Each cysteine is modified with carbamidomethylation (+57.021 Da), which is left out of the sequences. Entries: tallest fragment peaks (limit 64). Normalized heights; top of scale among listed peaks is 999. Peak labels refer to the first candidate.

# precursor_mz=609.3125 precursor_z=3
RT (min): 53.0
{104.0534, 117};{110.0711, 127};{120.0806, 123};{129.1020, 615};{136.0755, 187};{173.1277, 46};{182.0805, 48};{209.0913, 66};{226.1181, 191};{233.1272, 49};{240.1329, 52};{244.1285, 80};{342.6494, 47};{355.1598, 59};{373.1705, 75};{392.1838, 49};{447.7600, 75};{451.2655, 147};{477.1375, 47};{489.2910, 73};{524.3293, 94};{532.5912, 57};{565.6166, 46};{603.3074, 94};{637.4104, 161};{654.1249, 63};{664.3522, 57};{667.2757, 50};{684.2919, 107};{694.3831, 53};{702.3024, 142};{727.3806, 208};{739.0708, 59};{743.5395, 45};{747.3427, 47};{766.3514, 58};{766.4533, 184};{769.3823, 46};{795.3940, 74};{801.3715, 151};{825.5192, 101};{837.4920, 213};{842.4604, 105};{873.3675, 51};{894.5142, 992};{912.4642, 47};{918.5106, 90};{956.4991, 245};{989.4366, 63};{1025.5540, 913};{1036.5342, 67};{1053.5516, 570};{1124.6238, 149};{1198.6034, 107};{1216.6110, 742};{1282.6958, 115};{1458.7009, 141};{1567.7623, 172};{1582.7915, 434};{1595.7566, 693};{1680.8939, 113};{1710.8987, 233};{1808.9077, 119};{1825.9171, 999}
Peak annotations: y4 at 524.3293, y5 +I at 637.4104, y6 +E at 766.4533, y7 +A at 837.4920, y8 +G at 894.5142, y8++ at 447.7600, y9 +M at 1025.5540, y10 +V at 1124.6238, y12 +GT at 1282.6958, y14++ +GN at 727.3806, y15 +E at 1582.7915, y16 +K at 1710.8987, b2 +DK at 244.1285, b3 +E at 373.1705, b7 at 702.3024, b8 +V at 801.3715, b10 +MG at 989.4366, b14 at 1458.7009, b15 +H at 1595.7566, b2-H2O at 226.1181, b3-H2O at 355.1598, b7-H2O at 684.2919, b7-H2O++ at 342.6494, b8-H2O++ at 392.1838, a15 at 1567.7623, precursor-H2O+++ at 603.3074, precursor at 1825.9171, M immonium at 104.0534, H immonium at 110.0711
Candidates, best first: {"DKEGNGTVMGAEIRHVL": 0.90, "DKEGNGTVMGAELRHVL": 0.10}
The sequence fits with Ile and with Leu.
Explained intensity: 61%
Backbone bonds with an ion: 13 of 16
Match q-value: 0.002
Neutral mass: 1824.916 Da

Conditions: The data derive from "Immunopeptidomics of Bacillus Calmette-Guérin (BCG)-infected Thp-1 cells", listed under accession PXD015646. Conditions of this sample: organism: Homo sapiens infected with Mycobacterium bovis BCG; strain: THP-1; material: macrophage-like cells (PMA-differentiated); treatment: infection with BCG-GFP; extract: HLA class I-bound peptides (W6/32 immunoprecipitation); fraction: pooled even HPLC fractions. The experiment did not involve protease digestion of the sample. Instrument = Orbitrap Fusion Lumos.